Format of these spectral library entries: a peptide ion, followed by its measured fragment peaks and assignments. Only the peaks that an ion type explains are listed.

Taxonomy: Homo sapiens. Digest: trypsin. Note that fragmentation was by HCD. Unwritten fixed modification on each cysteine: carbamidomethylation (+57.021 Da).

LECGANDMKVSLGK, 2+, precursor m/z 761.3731
129.102 46 y1-H2O
130.086 16 y1-NH3
133.043 80 imm C(cam)
147.112 28 y1
186.123 18 y2-H2O
190.064 4 int. CG-CO
204.133 92 y2
215.138 87 a2
218.058 24 int. CG
230.077 4 int. ND
243.109 4 int. GAN
243.133 64 b2
260.140 4 int. MK
272.068 10 int. EC-H2O
289.095 38 int. CGA
290.077 5 int. EC
317.217 26 y3
361.116 4 int. NDM
404.248 66 y4
485.306 5 y5-H2O
503.316 37 y5
531.782 4 y10++
560.292 14 y11++
631.304 11 y12-H2O++
631.410 25 y6
631.794 22 y12-NH3++
640.308 100 y12++
695.825 21 y13-H2O++
696.318 5 y13-NH3++
704.834 18 y13++
752.854 4 parent-NH3++
991.521 49 y9
1062.555 29 y10
1100.477 4 b10-H2O
1118.483 12 b10
1119.580 60 y11
1187.501 5 b11-H2O
1205.513 4 b11
1262.571 14 y12-NH3
1279.607 53 y12
1318.600 4 b12
Conf.: 0.99